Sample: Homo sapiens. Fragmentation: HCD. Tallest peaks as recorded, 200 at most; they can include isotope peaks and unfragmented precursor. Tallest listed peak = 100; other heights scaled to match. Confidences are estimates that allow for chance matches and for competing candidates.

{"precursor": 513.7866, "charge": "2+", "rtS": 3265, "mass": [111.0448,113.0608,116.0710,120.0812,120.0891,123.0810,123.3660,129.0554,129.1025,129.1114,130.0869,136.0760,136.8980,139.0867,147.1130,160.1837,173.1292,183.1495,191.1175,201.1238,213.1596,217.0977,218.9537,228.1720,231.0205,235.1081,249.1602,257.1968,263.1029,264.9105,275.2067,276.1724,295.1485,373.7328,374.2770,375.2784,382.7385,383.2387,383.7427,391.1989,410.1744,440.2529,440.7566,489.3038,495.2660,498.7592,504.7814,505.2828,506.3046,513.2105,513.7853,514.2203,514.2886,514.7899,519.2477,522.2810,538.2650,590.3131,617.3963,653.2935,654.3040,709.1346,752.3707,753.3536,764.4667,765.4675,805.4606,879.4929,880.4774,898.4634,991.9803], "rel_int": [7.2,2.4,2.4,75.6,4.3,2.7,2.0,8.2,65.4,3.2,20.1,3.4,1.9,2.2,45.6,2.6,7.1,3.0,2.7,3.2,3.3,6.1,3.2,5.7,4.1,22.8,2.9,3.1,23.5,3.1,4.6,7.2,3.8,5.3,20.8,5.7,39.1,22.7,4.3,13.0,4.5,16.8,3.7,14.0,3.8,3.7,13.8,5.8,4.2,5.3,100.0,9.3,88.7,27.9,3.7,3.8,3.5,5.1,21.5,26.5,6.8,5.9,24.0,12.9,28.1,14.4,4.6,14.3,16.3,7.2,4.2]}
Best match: FDFKDVKK [0.99]
Error: +4.0 ppm
Backbone bonds with an ion: 7 of 7
Protein match: Baculoviral IAP repeat-containing protein 8 (BIRC8, Q96P09)
Position in protein: 123-130
Peaks accounted for: immonium F at 120.0812; y1-H2O at 129.1025; y1-NH3 at 130.0869; y1 at 147.1130; internal VK at 228.1720; a2 at 235.1081; y2-H2O at 257.1968; b2 at 263.1029; y2 at 275.2067; internal FK at 276.1724; y6-H2O²⁺ at 373.7328; y3 at 374.2770; y3 M+1 at 375.2784; y6²⁺ at 382.7385; y6²⁺ M+1 at 383.2387; y6²⁺ M+2 at 383.7427; internal DFK at 391.1989; b3 at 410.1744; y7²⁺ at 440.2529; y7²⁺ M+1 at 440.7566; y4 at 489.3038; parent-H2O²⁺ at 504.7814; parent-H2O²⁺ M+1 at 505.2828; parent²⁺ at 513.7853; parent²⁺ M+1 at 514.2886; parent²⁺ M+2 at 514.7899; b4 at 538.2650; y5 at 617.3963; b5 at 653.2935; b6 at 752.3707; y6 at 764.4667; y6 M+1 at 765.4675; y7 at 879.4929